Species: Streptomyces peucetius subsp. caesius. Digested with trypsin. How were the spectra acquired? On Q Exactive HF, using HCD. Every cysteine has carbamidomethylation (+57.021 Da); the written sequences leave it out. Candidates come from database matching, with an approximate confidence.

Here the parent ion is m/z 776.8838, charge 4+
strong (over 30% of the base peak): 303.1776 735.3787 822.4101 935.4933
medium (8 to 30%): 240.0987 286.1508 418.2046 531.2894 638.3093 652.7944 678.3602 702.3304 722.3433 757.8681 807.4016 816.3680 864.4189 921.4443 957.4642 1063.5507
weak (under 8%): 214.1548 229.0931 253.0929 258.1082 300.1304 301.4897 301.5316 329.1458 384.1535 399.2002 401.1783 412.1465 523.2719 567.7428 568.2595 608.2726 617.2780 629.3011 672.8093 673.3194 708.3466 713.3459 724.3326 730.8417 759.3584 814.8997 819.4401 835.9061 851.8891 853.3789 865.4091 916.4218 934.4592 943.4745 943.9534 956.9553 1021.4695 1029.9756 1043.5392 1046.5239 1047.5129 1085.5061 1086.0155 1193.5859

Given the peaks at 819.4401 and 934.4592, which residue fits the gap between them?
The gap amounts to 115.0191; the matching residue is aspartate (D) at residue mass 115.0269.

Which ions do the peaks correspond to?
303.1776 y(2)+ +QR | 418.2046 y(3)+ +D | 531.2894 y(4)+ +L | 678.3602 y(5)+ +F | 735.3787 y(6)+ +G | 822.4101 y(7)+ +S | 935.4933 y(8)+ +I | 1063.5507 y(9)+ +Q | 1086.0155 y(21)++ | 819.4401 b(8)+ | 934.4592 b(9)+ +D | 629.3011 b(12)++ +EHG | 672.8093 b(13)++ +S | 722.3433 b(14)++ +V | 757.8681 b(15)++ +A | 807.4016 b(16)++ +V | 835.9061 b(17)++ +G | 864.4189 b(18)++ +G | 921.4443 b(19)++ +N | 956.9553 b(20)++ +A | 638.3093 b(20)+++ | 1021.4695 b(21)++ +E | 1085.5061 b(22)++ +Q | 286.1508 y(2)-NH3+ | 401.1783 y(3)-NH3+ | 1046.5239 y(9)-NH3+ | 523.2719 y(9)-H2O++ | 943.9534 y(19)-H2O++ | 713.3459 b(14)-H2O++ | 229.0931 internal GGN | 240.0987 internal EQ-H2O | 253.0929 internal HD | 258.1082 internal EQ | 300.1304 internal GGNA | 329.1458 internal AEQ | 957.4642 b(20)++ iso1

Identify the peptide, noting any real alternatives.
LPHDGSIVDEHGSVAVGGNAEQISGFLDQR
Confidence: 0.99

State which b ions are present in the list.
b8, b9, b12, b13, b14, b15, b16, b17, b18, b19, b20, b21 and b22.